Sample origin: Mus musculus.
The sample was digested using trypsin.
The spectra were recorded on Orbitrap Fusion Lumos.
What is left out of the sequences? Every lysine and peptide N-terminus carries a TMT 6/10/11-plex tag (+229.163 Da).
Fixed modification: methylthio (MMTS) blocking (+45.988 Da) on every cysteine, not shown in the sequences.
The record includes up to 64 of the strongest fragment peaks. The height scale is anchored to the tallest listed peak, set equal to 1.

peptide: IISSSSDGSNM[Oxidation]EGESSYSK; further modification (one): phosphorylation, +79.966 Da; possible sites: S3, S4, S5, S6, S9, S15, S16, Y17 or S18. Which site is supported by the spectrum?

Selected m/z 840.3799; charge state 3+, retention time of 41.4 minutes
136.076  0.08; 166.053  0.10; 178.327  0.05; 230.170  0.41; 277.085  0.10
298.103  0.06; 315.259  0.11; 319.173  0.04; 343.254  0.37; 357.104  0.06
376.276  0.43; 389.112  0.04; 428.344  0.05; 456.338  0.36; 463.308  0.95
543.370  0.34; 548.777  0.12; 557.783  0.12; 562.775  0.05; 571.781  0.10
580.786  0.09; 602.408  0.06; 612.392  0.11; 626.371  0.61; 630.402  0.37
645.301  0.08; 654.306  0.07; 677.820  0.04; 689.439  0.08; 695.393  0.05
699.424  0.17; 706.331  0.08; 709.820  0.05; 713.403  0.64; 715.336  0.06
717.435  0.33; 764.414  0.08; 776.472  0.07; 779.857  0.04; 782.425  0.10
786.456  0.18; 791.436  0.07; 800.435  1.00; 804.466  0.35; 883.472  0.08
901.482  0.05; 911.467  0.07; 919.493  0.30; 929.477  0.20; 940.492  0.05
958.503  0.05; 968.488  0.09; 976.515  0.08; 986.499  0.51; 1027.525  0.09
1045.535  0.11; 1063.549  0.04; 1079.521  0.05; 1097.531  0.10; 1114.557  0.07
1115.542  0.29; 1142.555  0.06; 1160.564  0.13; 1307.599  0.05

The modification is on S9: IISSSSDGS[Phospho]NM[Oxidation]EGESSYSK. Ion(s) b6 at 804.466, b7 at 919.493 and b8 at 976.515: match for S9, no match for S6. A fit to b5 at 717.435, b6 at 804.466 and b7 at 919.493 is obtained with S9 and not with S5. A fit to b4 at 630.402, b5 at 717.435 and b6 at 804.466 is obtained with S9 and not with S4.

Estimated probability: 99%
Fragment assignments: imm. Y (136.076), whole tag (230.170), M[Oxidation]E internal (277.085), a1 (315.259), b1 (343.254), y1 (376.276), a2 (428.344), b2 (456.338), y2 (463.308), b3 (543.370), a4 (602.408), b4-H2O (612.392), y3 (626.371), b4 (630.402), a5 (689.439), y4-H2O (695.393), b5-H2O (699.424), y4 (713.403), b5 (717.435), a6 (776.472), y5-H2O (782.425), b6-H2O (786.456), y5 (800.435), b6 (804.466), b7-H2O (901.482), y6-H2O (911.467), b7 (919.493), y6 (929.477), b8-H2O (958.503), y7-H2O (968.488), b8 (976.515), y7 (986.499), b9-H3PO4 (1045.535), y8-H2O (1097.531), y8 (1115.542)